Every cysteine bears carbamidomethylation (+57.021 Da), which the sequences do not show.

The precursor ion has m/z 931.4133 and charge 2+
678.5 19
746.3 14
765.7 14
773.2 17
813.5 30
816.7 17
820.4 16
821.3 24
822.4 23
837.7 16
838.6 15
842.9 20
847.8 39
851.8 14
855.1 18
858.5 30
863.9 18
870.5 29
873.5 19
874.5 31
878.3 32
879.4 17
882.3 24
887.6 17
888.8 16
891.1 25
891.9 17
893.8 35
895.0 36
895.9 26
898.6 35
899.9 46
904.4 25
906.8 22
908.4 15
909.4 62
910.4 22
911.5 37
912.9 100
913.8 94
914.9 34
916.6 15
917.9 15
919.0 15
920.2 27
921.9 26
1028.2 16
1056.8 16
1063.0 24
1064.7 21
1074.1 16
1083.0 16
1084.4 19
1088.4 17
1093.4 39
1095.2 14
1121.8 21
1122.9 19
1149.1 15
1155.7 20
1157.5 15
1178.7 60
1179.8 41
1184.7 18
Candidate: FM[Oxidation]EM[Oxidation]LGGGESLSSDIEK
Certainty: 90%
Mods: oxidation on M2 and oxidation on M4
Elemental formula: C77H124N18O31S2
Monoisotopic mass: 1860.8121 Da
Intensity explained: 10%
Fragment annotation: 678.5 = y6; 878.3 = y8; 1178.7 = y12; 879.4 = y8 13C; 1179.8 = y12 13C

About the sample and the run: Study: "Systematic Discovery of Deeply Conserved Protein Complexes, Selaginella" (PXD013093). Sampled organism(s): Selaginella moellendorffii. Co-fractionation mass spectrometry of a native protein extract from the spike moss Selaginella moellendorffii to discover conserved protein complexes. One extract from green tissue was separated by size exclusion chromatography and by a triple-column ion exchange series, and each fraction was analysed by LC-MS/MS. Protein digestion was performed with trypsin. Data acquired on Orbitrap Fusion Lumos. The fragment scans are low resolution (about ±0.5 m/z).